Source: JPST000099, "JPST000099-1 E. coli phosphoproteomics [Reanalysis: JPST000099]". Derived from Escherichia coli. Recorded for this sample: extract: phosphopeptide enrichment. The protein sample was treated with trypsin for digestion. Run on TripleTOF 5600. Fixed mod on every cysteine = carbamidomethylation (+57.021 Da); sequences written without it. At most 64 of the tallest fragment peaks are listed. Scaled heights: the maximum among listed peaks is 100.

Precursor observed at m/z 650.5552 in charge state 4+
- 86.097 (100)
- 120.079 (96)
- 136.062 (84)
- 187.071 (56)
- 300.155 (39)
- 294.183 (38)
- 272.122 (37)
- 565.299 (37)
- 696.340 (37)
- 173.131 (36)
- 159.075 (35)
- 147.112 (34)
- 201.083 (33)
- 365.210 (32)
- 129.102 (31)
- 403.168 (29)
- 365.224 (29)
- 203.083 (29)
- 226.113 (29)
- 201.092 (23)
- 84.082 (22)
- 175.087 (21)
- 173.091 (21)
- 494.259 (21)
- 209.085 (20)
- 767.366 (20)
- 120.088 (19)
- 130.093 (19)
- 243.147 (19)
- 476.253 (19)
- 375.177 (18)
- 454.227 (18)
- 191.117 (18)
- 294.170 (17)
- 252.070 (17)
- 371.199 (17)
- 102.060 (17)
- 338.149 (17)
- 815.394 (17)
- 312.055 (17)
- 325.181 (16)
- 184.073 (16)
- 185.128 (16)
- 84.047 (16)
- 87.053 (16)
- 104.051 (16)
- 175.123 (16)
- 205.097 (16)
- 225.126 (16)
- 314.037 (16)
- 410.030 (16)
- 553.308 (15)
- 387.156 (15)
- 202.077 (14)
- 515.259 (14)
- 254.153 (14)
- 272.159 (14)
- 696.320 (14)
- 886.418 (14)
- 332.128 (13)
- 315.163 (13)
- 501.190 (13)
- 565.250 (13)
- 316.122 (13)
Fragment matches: y1 +K 147.112, y2 +F 294.183, y3 +A 365.224, y4 +E 494.259, y5 +A 565.299, y6 +M 696.340, y7 +A 767.366, b2 +DA 187.071, b3 +I 300.155, b4 +A 371.199, y1-H2O 129.102, y4-H2O 476.253, b5-H2O 454.227, b6-H2O 553.308, a2 159.075, a3 272.159, int AT 173.091, int AI 185.128, int AM 203.083, int NK 243.147, int AEA 272.122, int SNN 316.122, int MAE 332.128, int AMAE 403.168, immonium K-NH3 84.082, immonium L/I 86.097, immonium M 104.051, immonium F 120.079
Proposed peptides:
- DAIATVNKQEDANFSNNAMAEAFK	90%
PTMs: none
Calculated mass: 2598.2020 Da
Bonds covered: 10 of 23
Protein's organism: Escherichia coli
Neutral mass: 2598.192 Da
Stretches of unproven order: D1-A2, T5-N17